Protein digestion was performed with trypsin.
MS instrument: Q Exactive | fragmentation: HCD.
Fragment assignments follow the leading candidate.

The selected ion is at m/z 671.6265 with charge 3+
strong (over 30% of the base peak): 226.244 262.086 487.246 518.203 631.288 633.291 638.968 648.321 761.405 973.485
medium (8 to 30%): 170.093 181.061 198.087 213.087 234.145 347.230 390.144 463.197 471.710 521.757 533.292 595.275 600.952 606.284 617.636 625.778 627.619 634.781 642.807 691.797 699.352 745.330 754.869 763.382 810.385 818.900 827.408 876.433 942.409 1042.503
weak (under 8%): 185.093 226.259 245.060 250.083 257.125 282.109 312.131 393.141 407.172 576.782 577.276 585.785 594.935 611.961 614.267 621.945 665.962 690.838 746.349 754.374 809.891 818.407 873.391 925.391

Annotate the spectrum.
{"185.093": "int(PD-CO)", "198.087": "b2-CH4SO", "213.087": "int(PD)", "234.145": "y2", "245.060": "b2-NH3", "257.125": "int(QQ)", "262.086": "b2", "347.230": "y3", "390.144": "b3", "487.246": "y9++", "518.203": "b4", "521.757": "y10-H3PO4++", "533.292": "y5", "585.785": "y11-H3PO4++", "614.267": "b5-NH3", "631.288": "b5", "634.781": "y11++", "638.968": "precursor-H3PO4+++", "642.807": "y12-H3PO4++", "648.321": "y6", "691.797": "y12++", "699.352": "y13-H3PO4++", "745.330": "b6", "761.405": "y7", "763.382": "y14-H3PO4++", "827.408": "y15-H3PO4++", "873.391": "b7", "876.433": "y8", "942.409": "b8-H3PO4", "973.485": "y9", "1042.503": "y10-H3PO4"}

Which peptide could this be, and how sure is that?
NM[+15.9949]QQLNQS[+79.9663]PDIDGELSK 99%

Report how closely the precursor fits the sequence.
Against the calculated m/z of 671.6259, the error is +0.9 ppm.

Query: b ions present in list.
b2, b3, b4, b5, b6 and b7.

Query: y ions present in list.
y2, y3, y5, y6, y7, y8, y9, y11 and y12.